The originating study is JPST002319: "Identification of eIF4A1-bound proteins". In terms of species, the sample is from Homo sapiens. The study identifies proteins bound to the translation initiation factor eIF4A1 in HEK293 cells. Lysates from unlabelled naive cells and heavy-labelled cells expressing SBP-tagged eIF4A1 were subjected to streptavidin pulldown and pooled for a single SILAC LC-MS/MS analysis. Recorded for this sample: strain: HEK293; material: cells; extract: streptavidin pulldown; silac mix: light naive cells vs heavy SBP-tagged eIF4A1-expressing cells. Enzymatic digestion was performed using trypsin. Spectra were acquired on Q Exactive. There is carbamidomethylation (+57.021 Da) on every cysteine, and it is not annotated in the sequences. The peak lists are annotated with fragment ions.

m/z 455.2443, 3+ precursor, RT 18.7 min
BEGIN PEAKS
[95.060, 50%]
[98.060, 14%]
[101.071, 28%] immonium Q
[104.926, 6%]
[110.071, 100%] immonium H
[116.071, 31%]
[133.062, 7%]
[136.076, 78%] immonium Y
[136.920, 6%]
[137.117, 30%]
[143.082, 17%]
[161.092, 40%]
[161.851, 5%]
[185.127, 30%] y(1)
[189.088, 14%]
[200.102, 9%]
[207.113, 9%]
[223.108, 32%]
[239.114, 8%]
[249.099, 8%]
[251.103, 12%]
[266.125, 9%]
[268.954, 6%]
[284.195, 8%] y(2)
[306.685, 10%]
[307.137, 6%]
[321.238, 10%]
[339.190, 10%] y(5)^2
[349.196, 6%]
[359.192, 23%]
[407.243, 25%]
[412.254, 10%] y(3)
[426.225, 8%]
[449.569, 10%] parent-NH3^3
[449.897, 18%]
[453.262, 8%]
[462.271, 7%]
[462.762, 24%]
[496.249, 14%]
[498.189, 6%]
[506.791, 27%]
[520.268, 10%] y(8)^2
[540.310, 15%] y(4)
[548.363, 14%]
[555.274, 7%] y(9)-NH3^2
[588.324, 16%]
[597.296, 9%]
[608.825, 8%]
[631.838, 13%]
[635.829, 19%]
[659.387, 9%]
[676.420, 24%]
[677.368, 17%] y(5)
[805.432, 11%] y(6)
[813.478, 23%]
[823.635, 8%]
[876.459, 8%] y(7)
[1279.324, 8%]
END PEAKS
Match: K(+8.01)TSYAQHQQVR(+10.01)
Confidence: 0.99
Chemical formula: C45[13C]12H92N14[15N]6O18 | Calculated mass: 1362.7123 Da | Precursor error: -0.9 ppm | Explained intensity: 34% | Bond coverage: 8 of 10 | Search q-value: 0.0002 | Protein: Small ribosomal subunit protein eS1 (RPS3A, P61247) | Protein positions: 152-162 | Precursor neutral mass: 1362.711 Da